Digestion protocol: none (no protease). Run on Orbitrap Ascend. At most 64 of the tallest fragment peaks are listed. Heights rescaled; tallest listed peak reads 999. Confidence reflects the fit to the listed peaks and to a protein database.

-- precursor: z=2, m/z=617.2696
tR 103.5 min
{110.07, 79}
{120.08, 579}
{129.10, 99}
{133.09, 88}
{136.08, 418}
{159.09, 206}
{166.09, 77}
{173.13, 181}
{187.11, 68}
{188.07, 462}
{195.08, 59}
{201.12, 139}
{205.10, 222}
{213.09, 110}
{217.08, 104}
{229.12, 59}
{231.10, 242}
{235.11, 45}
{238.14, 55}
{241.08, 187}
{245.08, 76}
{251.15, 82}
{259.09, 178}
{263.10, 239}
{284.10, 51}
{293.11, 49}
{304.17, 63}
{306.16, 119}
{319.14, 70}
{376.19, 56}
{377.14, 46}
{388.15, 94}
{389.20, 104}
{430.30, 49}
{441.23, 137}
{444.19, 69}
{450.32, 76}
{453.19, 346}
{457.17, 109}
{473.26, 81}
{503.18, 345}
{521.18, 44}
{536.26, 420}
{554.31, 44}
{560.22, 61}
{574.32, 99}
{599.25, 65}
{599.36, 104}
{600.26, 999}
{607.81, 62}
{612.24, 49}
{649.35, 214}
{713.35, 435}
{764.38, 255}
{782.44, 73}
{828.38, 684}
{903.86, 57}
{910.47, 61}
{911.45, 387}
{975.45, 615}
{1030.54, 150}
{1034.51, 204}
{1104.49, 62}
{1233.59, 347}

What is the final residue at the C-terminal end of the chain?
It is methionine (M).

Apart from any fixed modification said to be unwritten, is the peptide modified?
Yes (oxidation on M7).

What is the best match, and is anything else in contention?
EEFDLFM[Oxidation]RM - firm, 98%

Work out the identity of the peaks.
y2 = 306.16; y3 = 453.19; y4 = 600.26; y5 = 713.35; y6 = 828.38; y7 = 975.45; y8 = 1104.49; b2 = 259.09; y3-CH4SO = 389.20; y4-CH4SO = 536.26; y5-CH4SO = 649.35; y6-CH4SO = 764.38; y7-CH4SO = 911.45; b2-H2O = 241.08; b3-H2O = 388.15; b4-H2O = 503.18; a2 = 231.10; int DL-CO = 201.12; int DL = 229.12; int FD-CO = 235.11; int FD = 263.10; int FDL = 376.19; F immonium = 120.08

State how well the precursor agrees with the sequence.
With a calculated m/z of 617.2676, the error comes to +3.3 ppm.